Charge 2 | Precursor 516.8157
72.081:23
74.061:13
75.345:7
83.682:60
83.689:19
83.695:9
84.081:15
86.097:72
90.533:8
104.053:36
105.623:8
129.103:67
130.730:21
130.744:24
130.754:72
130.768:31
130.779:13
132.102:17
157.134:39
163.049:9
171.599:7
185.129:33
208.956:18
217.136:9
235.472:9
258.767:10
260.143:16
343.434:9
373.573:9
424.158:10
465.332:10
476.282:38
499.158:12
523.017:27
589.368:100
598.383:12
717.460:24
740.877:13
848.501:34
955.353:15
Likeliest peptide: ALMKLSTRL (prob. 0.99)
Chemical formula: C45H85N13O12S
Calculated mass: 1031.6161 Da
Precursor error: +0.7 ppm
Intensity explained: 45%
Bonds covered: 5 of 8
Organism: Homo sapiens
Marked peaks: 589.37 = y5; 86.10 = imm. L/I; 157.13 = a2; 476.28 = y4; 104.05 = imm. M; 848.50 = y7; 185.13 = b2; 717.46 = y6; 132.10 = y1; 260.14 = internal MK; 84.08 = imm. K-17; 74.06 = imm. T

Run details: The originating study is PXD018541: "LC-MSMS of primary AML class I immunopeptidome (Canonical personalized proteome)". Sample: Homo sapiens. The sample: material: leukemic blasts; clinical group: acute myeloid leukemia; extract: MHC class I peptides. No enzymatic digestion preceded the measurement of these peptides. Analysis was carried out on Q Exactive HF.